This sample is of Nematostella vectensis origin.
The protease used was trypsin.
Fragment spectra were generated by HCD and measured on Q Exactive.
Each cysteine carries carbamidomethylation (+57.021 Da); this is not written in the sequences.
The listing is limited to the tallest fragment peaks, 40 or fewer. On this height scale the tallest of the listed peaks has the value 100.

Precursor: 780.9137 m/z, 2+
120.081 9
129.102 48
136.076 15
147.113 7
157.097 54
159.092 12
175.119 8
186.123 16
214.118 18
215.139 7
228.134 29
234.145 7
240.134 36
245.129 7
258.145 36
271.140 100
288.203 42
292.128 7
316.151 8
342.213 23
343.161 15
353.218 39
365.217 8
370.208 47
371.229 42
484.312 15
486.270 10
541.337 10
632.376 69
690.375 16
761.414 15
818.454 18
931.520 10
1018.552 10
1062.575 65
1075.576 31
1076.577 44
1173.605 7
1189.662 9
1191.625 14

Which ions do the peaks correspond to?
147.113,y1
365.217,y3
632.376,y6
818.454,y7
1062.575,y9
1191.625,y10
157.097,b1
271.140,b2
370.208,b3
1173.605,y10-H2O
129.102,a1
342.213,a3
186.123,int(NV-CO)
214.118,int(NV)
245.129,int(PF)
343.161,int(NVE)
486.270,int(PGLFA)
120.081,imm(F)
159.092,imm(W)

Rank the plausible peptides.
[Carbamyl]-INVEPFWPGLFAK, probability 0.90

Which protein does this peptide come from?
Large ribosomal subunit protein P1 (NEMVEDRAFT_v1g186829, A7S837), residues 37 to 49.

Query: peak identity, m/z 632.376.
Assignment for m/z 632.376: y6, i.e. the last 6 residues (PGLFAK), charge 1+.